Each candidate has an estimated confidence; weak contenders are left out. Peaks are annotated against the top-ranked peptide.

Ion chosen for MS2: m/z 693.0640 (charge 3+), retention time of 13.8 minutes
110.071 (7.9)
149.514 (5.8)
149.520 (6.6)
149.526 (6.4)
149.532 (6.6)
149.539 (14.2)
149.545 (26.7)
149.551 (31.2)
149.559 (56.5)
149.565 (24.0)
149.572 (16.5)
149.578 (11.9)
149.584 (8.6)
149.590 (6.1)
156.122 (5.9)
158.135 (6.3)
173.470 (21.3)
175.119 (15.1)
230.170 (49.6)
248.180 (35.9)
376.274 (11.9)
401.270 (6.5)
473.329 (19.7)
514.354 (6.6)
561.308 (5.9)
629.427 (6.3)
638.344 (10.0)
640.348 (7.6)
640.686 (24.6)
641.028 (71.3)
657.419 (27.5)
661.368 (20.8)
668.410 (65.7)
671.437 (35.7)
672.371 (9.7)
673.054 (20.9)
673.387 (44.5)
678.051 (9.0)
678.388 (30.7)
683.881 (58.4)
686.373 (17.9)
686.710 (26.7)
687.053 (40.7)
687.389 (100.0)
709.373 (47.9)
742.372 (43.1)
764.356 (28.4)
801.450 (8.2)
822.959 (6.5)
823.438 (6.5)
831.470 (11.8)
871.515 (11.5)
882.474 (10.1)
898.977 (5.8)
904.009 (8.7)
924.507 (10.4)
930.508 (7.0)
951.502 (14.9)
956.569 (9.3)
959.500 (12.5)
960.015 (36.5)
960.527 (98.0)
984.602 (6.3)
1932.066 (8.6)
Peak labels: 175.119 -> y1 | 230.170 -> cleaved tag | 561.308 -> b5++ | 629.427 -> y3 | 657.419 -> y7++ | 687.053 -> precursor-H2O+++ | 687.389 -> precursor-NH3+++ | 764.356 -> b4 | 822.959 -> y10-NH3++ | 831.470 -> y10++ | 956.569 -> y6
Hits:
- [TMT6plex]-WNPDK[TMT6plex]PTEK[TMT6plex]PR plus a sodium ion in place of a proton (+21.982 Da), site not determined (0.60)

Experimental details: Taxon: Thermochaetoides thermophila. The sample: strain: CGMCC 3.17990; material: mycelium; medium: CCM medium; time: 3 days growth; temperature: 30, 50 and 55 °C mixed in one TMT set; fraction: 15. The digesting enzyme was trypsin. Note that the data were acquired on Q Exactive Plus with HCD fragmentation.